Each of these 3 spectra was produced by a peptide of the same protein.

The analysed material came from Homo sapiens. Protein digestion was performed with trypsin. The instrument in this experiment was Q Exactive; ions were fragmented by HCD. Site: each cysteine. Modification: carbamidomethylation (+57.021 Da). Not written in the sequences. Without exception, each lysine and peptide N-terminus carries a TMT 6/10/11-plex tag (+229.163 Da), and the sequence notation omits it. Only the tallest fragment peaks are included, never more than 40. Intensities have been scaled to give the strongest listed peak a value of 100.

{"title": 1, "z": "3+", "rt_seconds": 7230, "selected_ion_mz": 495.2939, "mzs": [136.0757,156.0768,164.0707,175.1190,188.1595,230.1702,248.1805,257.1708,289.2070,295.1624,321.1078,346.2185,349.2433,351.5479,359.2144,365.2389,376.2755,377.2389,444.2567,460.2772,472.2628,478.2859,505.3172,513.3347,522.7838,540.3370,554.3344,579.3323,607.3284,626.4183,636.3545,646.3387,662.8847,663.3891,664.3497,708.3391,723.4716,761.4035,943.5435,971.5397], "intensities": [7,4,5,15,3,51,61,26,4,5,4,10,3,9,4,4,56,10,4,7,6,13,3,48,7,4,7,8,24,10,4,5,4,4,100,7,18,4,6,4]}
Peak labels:
y1+ 376.2755
y2+ 513.3347
y2++ 257.1708
y3+ 626.4183
y4+ 723.4716
b1+ 377.2389
b2+ 478.2859
b3+ 607.3284
b4+ 664.3497
b5+ 761.4035
b7+ 971.5397
b2-H2O+ 460.2772
b4-H2O+ 646.3387
a1+ 349.2433
a3+ 579.3323
a4+ 636.3545
a7+ 943.5435
tag ion 230.1702
Candidates:
1) FTEGPPLHK (prob. 0.99)

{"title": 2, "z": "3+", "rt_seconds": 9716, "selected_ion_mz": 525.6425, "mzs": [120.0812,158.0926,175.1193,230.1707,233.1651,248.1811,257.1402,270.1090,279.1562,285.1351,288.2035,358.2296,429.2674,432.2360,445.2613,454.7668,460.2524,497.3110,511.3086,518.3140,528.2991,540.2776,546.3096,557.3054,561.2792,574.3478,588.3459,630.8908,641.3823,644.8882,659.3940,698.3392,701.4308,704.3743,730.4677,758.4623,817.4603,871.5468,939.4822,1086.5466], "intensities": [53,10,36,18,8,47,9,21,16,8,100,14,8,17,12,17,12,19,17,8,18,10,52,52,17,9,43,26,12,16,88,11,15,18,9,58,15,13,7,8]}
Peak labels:
y1+ 175.1193
y2+ 288.2035
y4+ 460.2524
y5+ 557.3054
y5++ 279.1562
y6+ 704.3743
y7+ 817.4603
b1+ 358.2296
b2+ 445.2613
b3+ 546.3096
b4+ 659.3940
b5+ 758.4623
b6+ 871.5468
y1-NH3+ 158.0926
y5-NH3+ 540.2776
b3-H2O+ 528.2991
b4-H2O+ 641.3823
a3+ 518.3140
a5+ 730.4677
int. PGD 270.1090
imm. F 120.0812
tag ion 230.1707
Candidates:
1) QSTLVLFPGDLR (prob. 0.99)

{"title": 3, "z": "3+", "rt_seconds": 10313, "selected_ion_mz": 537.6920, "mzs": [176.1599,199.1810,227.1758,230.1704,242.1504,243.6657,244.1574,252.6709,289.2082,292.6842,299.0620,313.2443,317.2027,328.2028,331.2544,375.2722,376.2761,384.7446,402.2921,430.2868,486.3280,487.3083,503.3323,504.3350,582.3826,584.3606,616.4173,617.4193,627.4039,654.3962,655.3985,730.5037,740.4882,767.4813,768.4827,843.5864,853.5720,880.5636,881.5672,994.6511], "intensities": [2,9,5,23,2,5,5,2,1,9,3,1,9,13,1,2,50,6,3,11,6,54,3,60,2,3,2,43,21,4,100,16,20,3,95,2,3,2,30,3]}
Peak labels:
y1+ 376.2761
y2+ 504.3350
y2++ 252.6709
y3+ 617.4193
y4+ 730.5037
y5+ 843.5864
b1+ 317.2027
b2+ 430.2868
b3+ 487.3083
b4+ 584.3606
b5+ 655.3985
b6+ 768.4827
b7+ 881.5672
b8+ 994.6511
y2-H2O+ 486.3280
y2-NH3++ 244.1574
a1+ 289.2082
a2+ 402.2921
a5+ 627.4039
a6+ 740.4882
a7+ 853.5720
int. LL-CO 199.1810
int. LL 227.1758
int. LQ 242.1504
tag ion 230.1704
Candidates:
1) SLGPALLLLQK (prob. 0.99)

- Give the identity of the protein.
  Matrix metalloproteinase-9 (MMP9, P14780).

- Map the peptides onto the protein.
  QSTLVLFPGDLR (25-36), SLGPALLLLQK (66-76), FTEGPPLHK (425-433).

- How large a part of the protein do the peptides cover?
  Coverage by residue: 32 of 707 (5%).